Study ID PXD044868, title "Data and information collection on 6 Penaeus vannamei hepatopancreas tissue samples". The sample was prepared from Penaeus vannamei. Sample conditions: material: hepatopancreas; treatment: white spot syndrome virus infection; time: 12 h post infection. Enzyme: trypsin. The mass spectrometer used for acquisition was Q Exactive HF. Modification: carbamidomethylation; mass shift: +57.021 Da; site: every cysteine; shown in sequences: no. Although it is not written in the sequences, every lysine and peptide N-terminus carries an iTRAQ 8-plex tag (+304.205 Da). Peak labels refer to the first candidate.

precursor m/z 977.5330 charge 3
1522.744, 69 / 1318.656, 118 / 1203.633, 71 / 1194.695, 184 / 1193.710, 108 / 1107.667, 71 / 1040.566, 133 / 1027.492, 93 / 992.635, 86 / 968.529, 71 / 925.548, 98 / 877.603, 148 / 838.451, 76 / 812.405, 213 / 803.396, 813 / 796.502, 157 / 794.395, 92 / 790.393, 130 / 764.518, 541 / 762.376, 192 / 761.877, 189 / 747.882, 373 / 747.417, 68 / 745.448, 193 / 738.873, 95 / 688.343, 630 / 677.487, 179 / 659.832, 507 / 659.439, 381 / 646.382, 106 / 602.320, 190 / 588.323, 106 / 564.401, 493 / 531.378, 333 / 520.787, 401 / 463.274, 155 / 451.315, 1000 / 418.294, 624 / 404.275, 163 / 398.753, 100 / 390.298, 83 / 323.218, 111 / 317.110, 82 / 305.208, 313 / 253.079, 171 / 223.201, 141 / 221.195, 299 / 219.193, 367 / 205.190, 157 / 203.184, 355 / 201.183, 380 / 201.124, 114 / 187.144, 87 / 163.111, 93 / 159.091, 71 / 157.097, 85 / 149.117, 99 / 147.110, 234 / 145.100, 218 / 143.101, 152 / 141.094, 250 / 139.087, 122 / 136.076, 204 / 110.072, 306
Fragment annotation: 451.32 [y1]; 803.40 [b11-H2O^2]; 688.34 [b9^2]; 418.29 [b1]; 764.52 [y4]; 659.83 [b8^2]; 564.40 [y2]; 520.79 [b6^2]; 659.44 [b3]; 531.38 [b2]; 110.07 [imm(H)]; 812.41 [b11^2]; 136.08 [imm(Y)]; 762.38 [b10^2 iso1]; 602.32 [b7^2]; 761.88 [b10^2]; 1194.70 [y8]; 677.49 [y3]; 796.50 [b4]; 463.27 [b5^2]; 877.60 [y5]; 1040.57 [b6]; 1318.66 [b8]; 201.12 [int. IS]; 398.75 [b4^2]; 925.55 [b5]; 1027.49 [b15^2]; 992.64 [y6]; 390.30 [a1]; 1107.67 [y7]; 1203.63 [b7]; 1522.74 [b10]
Rank 1: IIQHEDYN(deam)GFTISN(deam)DISLLK, 35%; else IIQHEDYN(deam)GFTLSN(deam)DISLLK, 35%; else IIQHEDYN(deam)GFTISNDISLLK selected as M+1, 20%
Neutral mass: 2929.577 Da